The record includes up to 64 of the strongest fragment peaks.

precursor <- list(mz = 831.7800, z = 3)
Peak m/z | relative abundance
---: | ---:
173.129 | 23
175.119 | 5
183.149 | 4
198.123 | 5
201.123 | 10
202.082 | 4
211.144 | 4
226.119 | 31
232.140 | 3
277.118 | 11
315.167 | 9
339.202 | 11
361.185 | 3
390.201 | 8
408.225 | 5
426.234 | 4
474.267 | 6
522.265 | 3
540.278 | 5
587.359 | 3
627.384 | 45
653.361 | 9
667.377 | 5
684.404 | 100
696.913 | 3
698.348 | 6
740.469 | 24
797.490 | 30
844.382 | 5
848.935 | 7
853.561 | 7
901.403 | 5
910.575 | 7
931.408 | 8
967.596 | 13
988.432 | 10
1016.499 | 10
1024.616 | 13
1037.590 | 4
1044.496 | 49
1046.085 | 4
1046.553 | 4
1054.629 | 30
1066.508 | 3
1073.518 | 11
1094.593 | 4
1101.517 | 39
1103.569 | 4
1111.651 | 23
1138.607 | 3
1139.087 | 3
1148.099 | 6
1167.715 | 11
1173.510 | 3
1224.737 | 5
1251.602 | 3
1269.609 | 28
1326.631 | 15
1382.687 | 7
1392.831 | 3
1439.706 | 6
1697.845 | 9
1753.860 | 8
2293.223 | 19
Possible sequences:
1. SLSDQDRELPQISNLLPLLE(cam)R, 75%
2. another sequence or form, 25%
Neutral mass: 2492.318 Da
Explained peaks: 684.40 (y(5)), 1044.50 (b(9)), 226.12 (int(PQ)), 797.49 (y(6)), 1269.61 (b(11)), 173.13 (a(2)), 1111.65 (y(9)), 2293.22 (y(19)), 1024.62 (y(8)), 339.20 (int(LPQ)), 201.12 (b(2)), 1016.50 (a(9)), 653.36 (int(PQISNL)), 315.17 (int(ISN)), 931.41 (b(8)), 1382.69 (b(12)), 848.94 (b(15)++), 910.58 (y(7)), 474.27 (y(3)), 175.12 (y(1)), 1224.74 (y(10)), 198.12 (int(PQ-CO)), 540.28 (int(PQISN)), 667.38 (y(5)-NH3), 202.08 (int(SN)), 426.23 (int(PQIS)), 183.15 (int(LP-CO)), 1046.09 (y(17)++), 1094.59 (y(18)-H2O++), 211.14 (int(LP)), 587.36 (y(4)), 1251.60 (b(11)-H2O), 1138.61 (y(19)-NH3++), 361.19 (y(2))

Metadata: The sample material stems from Verticillium dahliae JR2. The proteins underwent trypsin digestion. Measured on Q Exactive HF. The software merged each recognised isotope cluster into one peak at charge 1.